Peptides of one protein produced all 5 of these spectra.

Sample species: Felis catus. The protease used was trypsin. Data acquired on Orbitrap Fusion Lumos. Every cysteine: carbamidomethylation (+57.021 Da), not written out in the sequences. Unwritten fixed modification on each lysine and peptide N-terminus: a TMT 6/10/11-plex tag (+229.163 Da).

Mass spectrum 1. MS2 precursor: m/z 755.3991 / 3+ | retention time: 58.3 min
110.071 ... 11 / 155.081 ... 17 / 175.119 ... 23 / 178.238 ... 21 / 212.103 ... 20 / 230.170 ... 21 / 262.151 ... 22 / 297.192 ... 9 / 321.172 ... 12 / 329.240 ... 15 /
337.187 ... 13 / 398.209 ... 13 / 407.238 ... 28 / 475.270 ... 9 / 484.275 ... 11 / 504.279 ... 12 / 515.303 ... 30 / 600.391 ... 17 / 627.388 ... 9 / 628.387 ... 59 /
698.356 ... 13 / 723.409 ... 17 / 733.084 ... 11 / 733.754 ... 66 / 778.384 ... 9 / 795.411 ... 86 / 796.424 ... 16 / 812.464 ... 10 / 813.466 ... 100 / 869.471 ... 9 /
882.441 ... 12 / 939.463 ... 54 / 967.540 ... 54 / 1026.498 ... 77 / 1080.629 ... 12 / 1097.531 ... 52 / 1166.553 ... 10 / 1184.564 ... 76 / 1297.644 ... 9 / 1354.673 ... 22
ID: VEGLQGPGLSASGSPGHLESR
Certainty: very strong, 99%
Peaks accounted for:
- imm H, 110.07
- internal-GP, 155.08
- y1, 175.12
- internal-GPG, 212.10
- cleaved tag, 230.17
- y2, 262.15
- y5 2+, 321.17
- b1, 329.24
- y7 2+, 398.21
- y4, 504.28
- b3, 515.30
- a4, 600.39
- b4, 628.39
- y6, 698.36
- y7-NH3, 778.38
- y7, 795.41
- b6, 813.47
- y8, 882.44
- y9, 939.46
- b8, 967.54
- y10, 1026.50
- b9, 1080.63
- y11, 1097.53
- y12-H2O, 1166.55
- y12, 1184.56
- y13, 1297.64
- y14, 1354.67

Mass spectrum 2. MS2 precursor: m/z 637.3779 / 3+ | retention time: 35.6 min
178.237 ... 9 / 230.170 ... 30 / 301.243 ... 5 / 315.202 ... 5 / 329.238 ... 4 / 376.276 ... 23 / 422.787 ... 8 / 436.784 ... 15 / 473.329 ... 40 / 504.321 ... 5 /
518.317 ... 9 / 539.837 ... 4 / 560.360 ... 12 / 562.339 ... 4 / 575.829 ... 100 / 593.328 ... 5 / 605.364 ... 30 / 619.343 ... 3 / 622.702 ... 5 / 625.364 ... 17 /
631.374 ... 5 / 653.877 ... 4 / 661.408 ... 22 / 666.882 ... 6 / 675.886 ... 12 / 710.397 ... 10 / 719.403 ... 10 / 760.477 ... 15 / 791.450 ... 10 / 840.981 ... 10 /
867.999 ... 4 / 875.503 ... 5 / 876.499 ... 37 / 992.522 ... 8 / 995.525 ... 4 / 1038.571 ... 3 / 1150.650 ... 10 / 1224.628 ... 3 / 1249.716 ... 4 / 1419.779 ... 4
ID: VKGEYDVTSPK
Certainty: very strong, 99%
Peaks accounted for:
- cleaved tag, 230.17
- a1, 301.24
- b1, 329.24
- y1, 376.28
- b4 2+, 436.78
- y2, 473.33
- b5 2+, 518.32
- y3, 560.36
- b6 2+, 575.83
- b7 2+, 625.36
- parent-H2O 3+, 631.37
- y4, 661.41
- b8-H2O 2+, 666.88
- b8 2+, 675.89
- b9-H2O 2+, 710.40
- b9 2+, 719.40
- y5, 760.48
- y10 2+, 791.45
- y6, 875.50
- y7, 1038.57
- b6, 1150.65
- y9, 1224.63
- b7, 1249.72
- b9-H2O, 1419.78

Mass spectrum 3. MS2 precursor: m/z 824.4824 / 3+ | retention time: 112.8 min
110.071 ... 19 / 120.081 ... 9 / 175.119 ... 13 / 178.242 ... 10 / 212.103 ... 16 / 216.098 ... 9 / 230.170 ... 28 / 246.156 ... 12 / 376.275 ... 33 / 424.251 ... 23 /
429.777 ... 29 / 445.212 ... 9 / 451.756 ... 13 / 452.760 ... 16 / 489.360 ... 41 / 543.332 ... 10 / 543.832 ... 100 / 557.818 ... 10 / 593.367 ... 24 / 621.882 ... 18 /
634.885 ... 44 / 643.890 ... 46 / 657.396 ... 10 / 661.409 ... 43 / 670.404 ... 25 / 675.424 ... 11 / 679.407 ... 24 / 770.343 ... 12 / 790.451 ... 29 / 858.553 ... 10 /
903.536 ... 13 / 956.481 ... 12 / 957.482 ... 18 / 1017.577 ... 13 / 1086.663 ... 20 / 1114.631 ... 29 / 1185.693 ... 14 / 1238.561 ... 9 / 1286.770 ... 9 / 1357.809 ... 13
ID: VKGDLDVTAPNLEGDLK
Certainty: very strong, 99%
Peaks accounted for:
- internal-PN, 212.10
- cleaved tag, 230.17
- y1, 376.28
- b4 2+, 429.78
- y2, 489.36
- b6 2+, 543.83
- y8 2+, 557.82
- b7 2+, 593.37
- b8-H2O 2+, 634.89
- b8 2+, 643.89
- y4, 661.41
- b9-H2O 2+, 670.40
- b9 2+, 679.41
- y5, 790.45
- b4, 858.55
- y6, 903.54
- y7, 1017.58
- b6, 1086.66
- y8, 1114.63
- b8, 1286.77
- b9, 1357.81

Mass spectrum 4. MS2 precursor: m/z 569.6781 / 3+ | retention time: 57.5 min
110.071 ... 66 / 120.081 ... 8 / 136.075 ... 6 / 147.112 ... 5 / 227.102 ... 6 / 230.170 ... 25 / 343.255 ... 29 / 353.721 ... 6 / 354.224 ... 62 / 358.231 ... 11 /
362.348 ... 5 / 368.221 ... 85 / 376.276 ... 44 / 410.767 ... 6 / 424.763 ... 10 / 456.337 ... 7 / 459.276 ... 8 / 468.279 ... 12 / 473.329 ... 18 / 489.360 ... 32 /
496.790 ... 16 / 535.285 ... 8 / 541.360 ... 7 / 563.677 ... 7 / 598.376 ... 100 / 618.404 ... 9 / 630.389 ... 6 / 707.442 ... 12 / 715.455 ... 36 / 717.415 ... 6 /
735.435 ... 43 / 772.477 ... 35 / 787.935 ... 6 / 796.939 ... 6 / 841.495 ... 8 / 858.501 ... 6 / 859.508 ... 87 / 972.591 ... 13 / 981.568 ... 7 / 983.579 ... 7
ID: LPTGHISGPEIK
Certainty: very strong, 99%
Peaks accounted for:
- imm H, 110.07
- internal-PE, 227.10
- cleaved tag, 230.17
- b1, 343.26
- y4 2+, 358.23
- b5 2+, 368.22
- y1, 376.28
- b6 2+, 424.76
- b7-H2O 2+, 459.28
- b7 2+, 468.28
- y2, 489.36
- b8 2+, 496.79
- b3, 541.36
- parent-H2O 3+, 563.68
- b4, 598.38
- y3, 618.40
- a5, 707.44
- y4, 715.46
- b5, 735.44
- y5, 772.48
- y6-H2O, 841.50
- y6, 859.51
- y7, 972.59

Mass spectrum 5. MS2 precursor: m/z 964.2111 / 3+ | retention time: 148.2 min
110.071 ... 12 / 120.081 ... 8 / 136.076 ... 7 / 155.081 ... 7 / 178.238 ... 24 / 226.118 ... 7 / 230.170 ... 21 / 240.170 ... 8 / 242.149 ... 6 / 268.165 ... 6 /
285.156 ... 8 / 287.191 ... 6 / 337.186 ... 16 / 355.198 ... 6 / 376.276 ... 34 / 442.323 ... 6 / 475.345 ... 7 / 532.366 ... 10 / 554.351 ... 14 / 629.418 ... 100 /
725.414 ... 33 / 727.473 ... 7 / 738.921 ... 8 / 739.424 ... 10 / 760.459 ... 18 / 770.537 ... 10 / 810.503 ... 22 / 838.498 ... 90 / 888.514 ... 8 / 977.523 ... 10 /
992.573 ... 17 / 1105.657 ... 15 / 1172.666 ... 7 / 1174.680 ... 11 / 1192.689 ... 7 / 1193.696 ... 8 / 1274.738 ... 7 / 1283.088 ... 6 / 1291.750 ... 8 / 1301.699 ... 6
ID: GPAVGGGLPGISVQGLEGNLQMPGVK
Certainty: very strong, 99%
Peaks accounted for:
- internal-PG, 155.08
- cleaved tag, 230.17
- internal-LQ, 242.15
- internal-PAV, 268.17
- internal-VQG, 285.16
- b1, 287.19
- internal-PGIS, 355.20
- y1, 376.28
- y2, 475.35
- y3, 532.37
- b4, 554.35
- y4, 629.42
- b7, 725.41
- y5, 760.46
- a8, 810.50
- b8, 838.50
- y6, 888.51
- b10, 992.57
- b11, 1105.66
- y9, 1172.67
- b12-H2O, 1174.68
- b12, 1192.69
- b12 isotope, 1193.70
- b13, 1291.75
- y10, 1301.70

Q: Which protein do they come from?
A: AHNAK nucleoprotein (AHNAK, A0ABI8ARF9).